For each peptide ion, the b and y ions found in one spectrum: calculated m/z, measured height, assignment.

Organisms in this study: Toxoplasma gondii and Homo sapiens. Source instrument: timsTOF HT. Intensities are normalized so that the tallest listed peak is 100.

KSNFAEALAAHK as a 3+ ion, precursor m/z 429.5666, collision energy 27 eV
<pre>
270.169,73 (y5^2)
284.172,50 (y2)
355.209,82 (y3)
426.246,59 (y4)
477.246,62 (b4)
479.261,53 (y9^2)
502.264,89 (b10^2)
536.283,44 (y10^2)
539.330,92 (y5)
548.283,85 (b5)
610.367,71 (y6)
677.325,67 (b6)
739.410,41 (y7)
748.362,100 (b7)
</pre>

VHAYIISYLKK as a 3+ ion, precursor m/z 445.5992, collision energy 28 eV
<pre>
275.208,36 (y2)
276.181,45 (y4^2)
308.172,43 (b3)
319.697,39 (y5^2)
376.239,66 (y6^2)
388.292,37 (y3)
471.235,78 (b4)
551.355,33 (y4)
584.319,100 (b5)
638.387,66 (y5)
751.471,92 (y6)
784.435,46 (b7)
1027.619,58 (y8)
1060.583,41 (b9)
</pre>

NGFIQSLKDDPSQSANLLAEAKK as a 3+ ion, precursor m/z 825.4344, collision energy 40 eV
<pre>
319.140,73 (b3)
432.224,89 (b4)
546.325,42 (y5)
659.409,49 (y6)
678.878,62 (y13^2)
715.849,34 (b13^2)
958.010,100 (y18^2)
1022.039,35 (y19^2)
1044.605,42 (y10)
1118.548,69 (b10)
1152.116,34 (y21^2)
</pre>

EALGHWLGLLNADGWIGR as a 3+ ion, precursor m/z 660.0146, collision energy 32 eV
<pre>
531.304,35 (y4)
588.325,81 (y5)
703.352,39 (y6)
735.896,52 (y13^2)
774.389,100 (y7)
864.436,39 (b8)
888.432,70 (y8)
977.520,52 (b9)
</pre>

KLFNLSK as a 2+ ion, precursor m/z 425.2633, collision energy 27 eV
<pre>
234.145,18 (y2)
347.229,21 (y3)
389.255,21 (b3)
461.272,28 (y4)
503.298,12 (b4)
608.340,33 (y5)
616.382,46 (b5)
703.414,29 (b6)
721.424,100 (y6)
</pre>

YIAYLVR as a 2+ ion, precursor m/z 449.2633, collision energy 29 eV
<pre>
277.155,40 (b2)
348.192,81 (b3)
387.271,43 (y3)
550.335,70 (y4)
621.372,100 (y5)
734.456,35 (y6)
</pre>

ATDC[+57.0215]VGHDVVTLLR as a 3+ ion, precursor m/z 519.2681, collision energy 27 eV
<pre>
476.782,81 (y8^2)
478.201,82 (b9^2)
502.335,41 (y4)
505.293,79 (y9^2)
554.827,43 (y10^2)
601.403,79 (y5)
634.843,43 (y11^2)
691.343,51 (b13^2)
692.356,33 (y12^2)
741.298,32 (b7)
742.880,34 (y13^2)
815.499,56 (y7)
1009.579,100 (y9)
</pre>

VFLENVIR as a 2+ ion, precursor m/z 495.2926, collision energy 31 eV
<pre>
247.144,5 (b2)
288.203,3 (y2)
360.228,2 (b3)
387.271,5 (y3)
501.314,28 (y4)
603.314,3 (b5)
630.357,61 (y5)
702.382,2 (b6)
743.441,100 (y6)
890.509,34 (y7)
</pre>

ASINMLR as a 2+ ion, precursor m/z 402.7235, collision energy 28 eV
<pre>
288.203,18 (y2)
419.243,24 (y3)
533.286,100 (y4)
646.370,44 (y5)
733.403,24 (y6)
</pre>

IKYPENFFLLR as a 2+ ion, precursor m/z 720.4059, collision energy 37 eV
<pre>
242.186,89 (b2)
401.287,74 (y3)
405.250,70 (b3)
548.355,100 (y4)
695.424,89 (y5)
809.467,57 (y6)
1035.562,83 (y8)
1198.625,72 (y9)
1326.720,70 (y10)
</pre>

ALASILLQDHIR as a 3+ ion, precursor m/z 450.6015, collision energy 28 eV
<pre>
391.219,51 (y6^2)
425.262,49 (y3)
447.761,28 (y7^2)
540.289,100 (y4)
583.338,38 (y10^2)
668.347,73 (y5)
781.432,94 (y6)
894.516,48 (y7)
1094.632,27 (y9)
</pre>

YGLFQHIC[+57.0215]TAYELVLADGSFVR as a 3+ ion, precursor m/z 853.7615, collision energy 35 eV
<pre>
274.187,58 (y2)
565.309,63 (y5)
596.284,42 (b10^2)
680.336,67 (y6)
742.337,73 (b12^2)
751.373,63 (y7)
798.879,100 (b13^2)
848.414,32 (b14^2)
864.457,56 (y8)
963.526,32 (y9)
1019.477,33 (b8)
1205.652,37 (y11)
</pre>

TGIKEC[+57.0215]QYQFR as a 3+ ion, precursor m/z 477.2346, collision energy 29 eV
<pre>
322.187,89 (y2)
450.246,58 (y3)
579.772,100 (y8^2)
613.309,55 (y4)
636.314,70 (y9^2)
664.824,46 (y10^2)
741.368,53 (y5)
817.387,46 (b7)
901.398,79 (y6)
1158.536,49 (y8)
</pre>